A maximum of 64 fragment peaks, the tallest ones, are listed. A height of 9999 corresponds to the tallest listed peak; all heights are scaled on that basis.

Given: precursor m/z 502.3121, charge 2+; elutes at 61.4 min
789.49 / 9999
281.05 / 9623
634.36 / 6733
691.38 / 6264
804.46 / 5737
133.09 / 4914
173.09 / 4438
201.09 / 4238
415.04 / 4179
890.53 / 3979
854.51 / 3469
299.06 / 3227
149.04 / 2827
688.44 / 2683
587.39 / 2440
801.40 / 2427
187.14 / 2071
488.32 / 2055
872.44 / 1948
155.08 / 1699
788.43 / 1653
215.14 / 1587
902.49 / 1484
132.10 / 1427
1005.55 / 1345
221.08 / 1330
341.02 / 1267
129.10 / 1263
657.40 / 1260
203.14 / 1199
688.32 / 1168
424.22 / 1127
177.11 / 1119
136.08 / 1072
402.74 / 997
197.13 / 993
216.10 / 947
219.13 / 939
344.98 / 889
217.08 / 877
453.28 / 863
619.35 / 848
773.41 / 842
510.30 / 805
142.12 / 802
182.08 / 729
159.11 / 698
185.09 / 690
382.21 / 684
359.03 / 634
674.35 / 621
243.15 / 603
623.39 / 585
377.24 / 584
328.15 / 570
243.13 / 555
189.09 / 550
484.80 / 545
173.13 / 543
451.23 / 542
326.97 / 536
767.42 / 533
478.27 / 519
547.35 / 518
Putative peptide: ITTTVTRVL (99%)
Modifications: none | Calculated monoisotopic mass: 1002.6073 Da | Error: +2.3 ppm | Matched intensity: 25% | Backbone bonds with an ion: 6 of 8 | Source protein: Dedicator of cytokinesis protein 10 (DOCK10, Q96BY6) | Residues: 921-929 | Taxon: Homo sapiens | Measured neutral mass: 1002.610 Da | Order taken from the database: T6-V8
Marked peaks: 132.10: y_1; 187.14: a_2; 197.13: b_2-18; 215.14: b_2; 488.32: y_4; 587.39: y_5; 688.44: y_6; 789.49: y_7; 854.51: b_8-18; 890.53: y_8
Apparently also in the isolation window: AELGPLNKY [z=2] - 182.08: y_1; 201.09: b_2; 424.22: y_3; 634.36: y_5; 691.38: y_6; 804.46: y_7

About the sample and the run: The sample was prepared from Homo sapiens. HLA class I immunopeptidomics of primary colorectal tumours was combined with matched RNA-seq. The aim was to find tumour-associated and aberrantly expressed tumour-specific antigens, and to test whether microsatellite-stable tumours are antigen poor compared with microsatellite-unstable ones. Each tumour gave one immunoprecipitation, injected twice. Sample details: material: primary tumor tissue (colon); clinical group: colorectal signet ring cell carcinoma; extract: HLA class I peptides (W6/32 immunoprecipitation). The spectra come from peptides that were not subjected to protease digestion. The experiment used Orbitrap Ascend as its mass spectrometer.